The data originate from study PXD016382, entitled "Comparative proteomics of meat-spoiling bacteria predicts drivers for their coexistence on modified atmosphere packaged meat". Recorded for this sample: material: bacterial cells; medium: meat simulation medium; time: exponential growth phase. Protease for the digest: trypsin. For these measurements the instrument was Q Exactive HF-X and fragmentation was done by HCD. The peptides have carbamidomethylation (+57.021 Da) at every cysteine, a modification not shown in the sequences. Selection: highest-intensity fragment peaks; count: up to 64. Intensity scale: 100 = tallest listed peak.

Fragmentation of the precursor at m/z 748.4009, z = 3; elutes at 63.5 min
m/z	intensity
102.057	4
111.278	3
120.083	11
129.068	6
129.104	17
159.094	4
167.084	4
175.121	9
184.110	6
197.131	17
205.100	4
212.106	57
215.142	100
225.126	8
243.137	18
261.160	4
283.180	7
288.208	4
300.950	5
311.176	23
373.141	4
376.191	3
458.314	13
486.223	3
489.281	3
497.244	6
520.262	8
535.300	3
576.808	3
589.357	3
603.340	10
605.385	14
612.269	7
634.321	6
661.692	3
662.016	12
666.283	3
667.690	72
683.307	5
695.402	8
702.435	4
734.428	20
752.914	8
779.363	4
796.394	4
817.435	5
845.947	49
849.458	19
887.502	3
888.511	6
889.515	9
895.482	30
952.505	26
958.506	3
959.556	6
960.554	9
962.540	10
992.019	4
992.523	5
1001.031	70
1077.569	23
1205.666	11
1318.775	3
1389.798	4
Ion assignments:
m/z 215.142: a2
m/z 667.690: y18³⁺
m/z 1001.031: y18²⁺
m/z 212.106: int(PN)
m/z 845.947: y15²⁺
m/z 895.482: y16²⁺
m/z 952.505: y17²⁺
m/z 311.176: int(PNV)
m/z 1077.569: y9
m/z 734.428: y6
m/z 849.458: y7
m/z 243.137: b2
m/z 605.385: y5
m/z 458.314: y4
m/z 1205.666: y10
m/z 120.083: imm. F
m/z 603.340: y10²⁺
m/z 962.540: y8
m/z 175.121: y1
m/z 225.126: b2-H2O
m/z 695.402: y12²⁺
m/z 752.914: y13²⁺
m/z 612.269: int(PNVGED)
m/z 184.110: int(PN-CO)
m/z 497.244: int(PNVGE)
m/z 992.523: y18-NH3²⁺
m/z 817.435: y14²⁺
m/z 288.208: y2
m/z 205.100: int(FG)
m/z 373.141: int(GEDA)
m/z 102.057: a1
m/z 992.019: y18-H2O²⁺
m/z 1389.798: y12
m/z 535.300: b5-H2O
Candidate: EIPNVGEDALKDLDEFGIIR (confidence 0.99)
Modified residues: none; Formula: C99H159N25O34; Calculated mass: 2242.1481 Da; Backbone bonds with an ion: 16 of 19; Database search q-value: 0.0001; Order not shown by the fragments: E1-I2, A9-L10, G17-I18